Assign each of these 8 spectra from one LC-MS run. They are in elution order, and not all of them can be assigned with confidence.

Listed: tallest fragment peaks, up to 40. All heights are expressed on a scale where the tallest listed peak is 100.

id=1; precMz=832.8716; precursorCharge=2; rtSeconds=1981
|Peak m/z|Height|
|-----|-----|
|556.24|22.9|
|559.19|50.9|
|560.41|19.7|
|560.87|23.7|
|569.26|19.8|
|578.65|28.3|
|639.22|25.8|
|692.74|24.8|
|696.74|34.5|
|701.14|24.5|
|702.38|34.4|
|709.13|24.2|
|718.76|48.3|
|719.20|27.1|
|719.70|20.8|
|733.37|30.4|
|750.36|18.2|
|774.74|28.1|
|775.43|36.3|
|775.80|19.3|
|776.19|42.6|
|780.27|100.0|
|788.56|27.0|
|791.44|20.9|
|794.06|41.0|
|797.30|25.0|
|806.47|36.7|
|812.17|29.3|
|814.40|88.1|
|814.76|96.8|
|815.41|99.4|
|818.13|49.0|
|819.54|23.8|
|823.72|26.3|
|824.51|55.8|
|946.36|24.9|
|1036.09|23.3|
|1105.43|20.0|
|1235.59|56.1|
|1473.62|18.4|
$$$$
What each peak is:
y5	559.19
y8 +GSD	818.13
y10 +GA	946.36
b9	775.43
b13	1105.43
b8-17	701.14
Potential peptides:
  MQGLSSGGGAGSDPATDR with an M+1 precursor - 0.35

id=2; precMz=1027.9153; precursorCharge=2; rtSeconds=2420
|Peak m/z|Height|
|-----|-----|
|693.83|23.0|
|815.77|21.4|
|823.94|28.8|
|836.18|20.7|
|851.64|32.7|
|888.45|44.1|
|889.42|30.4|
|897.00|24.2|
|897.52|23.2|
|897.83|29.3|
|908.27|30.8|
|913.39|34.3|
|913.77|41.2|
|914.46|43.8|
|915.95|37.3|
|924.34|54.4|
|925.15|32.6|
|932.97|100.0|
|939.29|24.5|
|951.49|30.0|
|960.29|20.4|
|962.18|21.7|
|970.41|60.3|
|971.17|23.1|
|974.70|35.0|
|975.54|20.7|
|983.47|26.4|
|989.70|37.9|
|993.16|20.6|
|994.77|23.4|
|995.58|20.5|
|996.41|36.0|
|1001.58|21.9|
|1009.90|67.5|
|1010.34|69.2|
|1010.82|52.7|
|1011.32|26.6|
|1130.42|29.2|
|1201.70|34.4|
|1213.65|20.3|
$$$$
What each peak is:
y8	888.45
y10 +NQ	1130.42
y11 +A	1201.70
b8-18	836.18
y8 isotope	889.42
Potential peptides:
  GQGYNNGYANQDSNM(+15.99)YATA - 0.60

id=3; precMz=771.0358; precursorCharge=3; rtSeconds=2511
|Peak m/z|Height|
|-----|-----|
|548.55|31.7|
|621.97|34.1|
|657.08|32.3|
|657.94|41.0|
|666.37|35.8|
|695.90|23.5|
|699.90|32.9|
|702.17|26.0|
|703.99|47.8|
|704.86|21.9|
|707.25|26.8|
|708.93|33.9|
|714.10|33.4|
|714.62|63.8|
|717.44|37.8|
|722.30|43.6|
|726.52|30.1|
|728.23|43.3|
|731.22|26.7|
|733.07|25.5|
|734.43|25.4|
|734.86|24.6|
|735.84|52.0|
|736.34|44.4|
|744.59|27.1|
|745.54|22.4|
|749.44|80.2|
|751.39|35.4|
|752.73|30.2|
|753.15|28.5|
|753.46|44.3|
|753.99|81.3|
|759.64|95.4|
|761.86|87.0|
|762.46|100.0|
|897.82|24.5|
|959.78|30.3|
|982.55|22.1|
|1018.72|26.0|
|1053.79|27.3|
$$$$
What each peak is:
y6	707.25
b10(2+)	548.55
b11(2+) +F	621.97
Potential peptides:
  SVDNKTLHEAFSGC(+57.02)GTIVSC(+57.02)K with an M+1 precursor - 0.40

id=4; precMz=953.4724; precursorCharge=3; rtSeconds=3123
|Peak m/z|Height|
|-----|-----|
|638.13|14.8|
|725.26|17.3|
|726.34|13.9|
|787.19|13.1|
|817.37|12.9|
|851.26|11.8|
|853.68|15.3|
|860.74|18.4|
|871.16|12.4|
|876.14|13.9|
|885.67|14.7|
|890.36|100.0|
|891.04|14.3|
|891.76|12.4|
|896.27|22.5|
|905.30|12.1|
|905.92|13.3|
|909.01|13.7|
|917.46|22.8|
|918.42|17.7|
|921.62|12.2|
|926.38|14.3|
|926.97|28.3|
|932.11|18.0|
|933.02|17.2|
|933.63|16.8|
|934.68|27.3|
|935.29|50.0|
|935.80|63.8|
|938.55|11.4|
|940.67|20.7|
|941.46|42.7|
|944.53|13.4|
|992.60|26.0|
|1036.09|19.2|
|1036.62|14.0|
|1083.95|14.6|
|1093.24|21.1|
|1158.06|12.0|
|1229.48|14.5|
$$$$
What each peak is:
y19(2+)	992.60
y20(2+) +S	1036.09
Potential peptides:
  EVNDSELSSPSSDNLEDAPPSISLVKK with an M+1 precursor - 0.60

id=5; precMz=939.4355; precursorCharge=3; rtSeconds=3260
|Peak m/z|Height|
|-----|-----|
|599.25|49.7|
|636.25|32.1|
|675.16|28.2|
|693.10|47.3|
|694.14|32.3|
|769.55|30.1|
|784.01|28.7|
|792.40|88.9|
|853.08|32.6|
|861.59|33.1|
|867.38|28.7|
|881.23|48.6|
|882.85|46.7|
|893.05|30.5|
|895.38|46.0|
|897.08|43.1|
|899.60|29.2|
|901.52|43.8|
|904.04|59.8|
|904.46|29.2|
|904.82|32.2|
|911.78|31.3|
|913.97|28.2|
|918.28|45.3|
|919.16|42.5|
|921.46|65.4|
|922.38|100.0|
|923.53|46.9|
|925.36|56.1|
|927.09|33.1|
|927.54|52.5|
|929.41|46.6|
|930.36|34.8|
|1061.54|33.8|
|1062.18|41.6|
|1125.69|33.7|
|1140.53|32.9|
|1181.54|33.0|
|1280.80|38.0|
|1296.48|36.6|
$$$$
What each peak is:
y5	636.25
y6 +G	693.10
y7 +V	792.40
y10 +C(+57.02)ND	1181.54
y11 +D	1296.48
y22(3+)	867.38
b18(2+)	1061.54
b20(2+) +GT	1140.53
b11(2+) or y6-18	675.16
Potential peptides:
  SQQIKENIPFYGIDC(+57.02)NDVGTNDMR with an M+2 precursor - 0.90
Calculated monoisotopic mass: 2813.2749 Da
Backbone bonds with an ion: 7 of 23
Stretches of unproven order: S1-Q2, Q3-I13, C15-D17, N21-R24

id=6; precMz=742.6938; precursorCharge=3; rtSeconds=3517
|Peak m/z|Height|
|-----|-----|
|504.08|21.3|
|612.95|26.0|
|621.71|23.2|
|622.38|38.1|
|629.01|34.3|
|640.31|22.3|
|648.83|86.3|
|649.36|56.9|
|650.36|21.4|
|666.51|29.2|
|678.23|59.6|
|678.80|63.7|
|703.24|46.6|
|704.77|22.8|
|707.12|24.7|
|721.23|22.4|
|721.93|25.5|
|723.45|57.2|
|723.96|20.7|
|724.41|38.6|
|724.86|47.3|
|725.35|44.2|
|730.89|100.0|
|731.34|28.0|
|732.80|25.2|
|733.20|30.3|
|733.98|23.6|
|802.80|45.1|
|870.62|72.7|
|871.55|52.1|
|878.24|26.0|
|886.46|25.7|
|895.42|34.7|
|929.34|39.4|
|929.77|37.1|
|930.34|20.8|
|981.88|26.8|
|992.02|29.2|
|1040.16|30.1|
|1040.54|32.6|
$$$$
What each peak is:
y5	622.38
y6 +T	723.45
y7 +F	870.62
y11(2+)	648.83
b6	703.24
b8 +PE	929.34
b11(2+) +PSE	621.71
b12(2+) +L	678.80
b14(2+) +FT	802.80
b18(2+)	1040.16
b11-18(2+)	612.95
y7 isotope	871.55
Potential peptides:
  AKDC(+57.02)PMPEPSELFTNVYVK with an M+1 precursor - 0.90
Calculated monoisotopic mass: 2224.0544 Da
Backbone bonds with an ion: 7 of 18
Stretches of unproven order: A1-M6, P7-E8, P9-E11, N15-V18

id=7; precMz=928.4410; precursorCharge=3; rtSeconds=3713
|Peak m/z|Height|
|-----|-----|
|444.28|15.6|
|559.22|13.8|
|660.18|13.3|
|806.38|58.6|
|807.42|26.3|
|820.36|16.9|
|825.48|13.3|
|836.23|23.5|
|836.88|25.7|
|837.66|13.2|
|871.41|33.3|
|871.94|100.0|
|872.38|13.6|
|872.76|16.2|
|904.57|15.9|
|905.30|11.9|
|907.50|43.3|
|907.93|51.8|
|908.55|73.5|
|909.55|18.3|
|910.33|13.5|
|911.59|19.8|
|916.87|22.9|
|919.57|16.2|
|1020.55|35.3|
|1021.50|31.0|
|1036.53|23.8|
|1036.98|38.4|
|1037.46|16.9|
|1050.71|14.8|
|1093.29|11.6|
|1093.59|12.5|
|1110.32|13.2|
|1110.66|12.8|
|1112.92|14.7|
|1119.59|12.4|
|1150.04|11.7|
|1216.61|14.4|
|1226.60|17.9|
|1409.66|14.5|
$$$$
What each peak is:
y4	444.28
y5 +D	559.22
y7 +NF	820.36
y9 +AE	1020.55
y10 +V	1119.59
y11 +P	1216.61
y15(2+)	825.48
y19(2+)	1036.53
y20(2+) +L	1093.29
y21(2+) +N	1150.04
b9	907.50
b21(2+)	1112.92
b18-18(2+)	908.55
Potential peptides:
  GAQQVNLPVPEGC(+57.02)TDPVAENFDPTAR with an M+1 precursor - 0.60
  GAQQ(+0.98)VNLPVPEGC(+57.02)TDPVAENFDPTAR - 0.10
  GAQ(+0.98)QVNLPVPEGC(+57.02)TDPVAENFDPTAR - 0.10

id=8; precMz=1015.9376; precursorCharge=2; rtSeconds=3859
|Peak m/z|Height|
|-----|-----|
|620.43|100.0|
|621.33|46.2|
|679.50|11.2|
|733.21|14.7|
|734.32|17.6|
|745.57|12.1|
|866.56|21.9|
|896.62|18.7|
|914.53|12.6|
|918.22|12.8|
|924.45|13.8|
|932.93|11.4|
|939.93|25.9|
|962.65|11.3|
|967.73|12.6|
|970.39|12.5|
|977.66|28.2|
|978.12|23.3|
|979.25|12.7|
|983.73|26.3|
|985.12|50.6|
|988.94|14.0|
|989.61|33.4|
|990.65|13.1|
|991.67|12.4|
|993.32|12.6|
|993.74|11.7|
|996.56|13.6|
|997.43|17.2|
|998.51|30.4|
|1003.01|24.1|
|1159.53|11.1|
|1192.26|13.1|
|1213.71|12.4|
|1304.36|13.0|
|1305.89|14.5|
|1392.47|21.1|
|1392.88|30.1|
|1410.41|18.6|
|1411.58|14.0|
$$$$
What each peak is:
y6	620.43
y8 +YL	896.62
y9 +S	983.73
b8-18	866.56
y6 isotope	621.33
Potential peptides:
  SC(+57.02)DFTGTDYSYLPFGSGR with an M+1 precursor - 0.60

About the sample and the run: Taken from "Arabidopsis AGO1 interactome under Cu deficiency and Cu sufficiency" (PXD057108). Organism of origin: Arabidopsis thaliana. Digest: trypsin. Fragment spectra were generated by CID and measured on Orbitrap Fusion. Fragment m/z values are accurate only to about 0.5.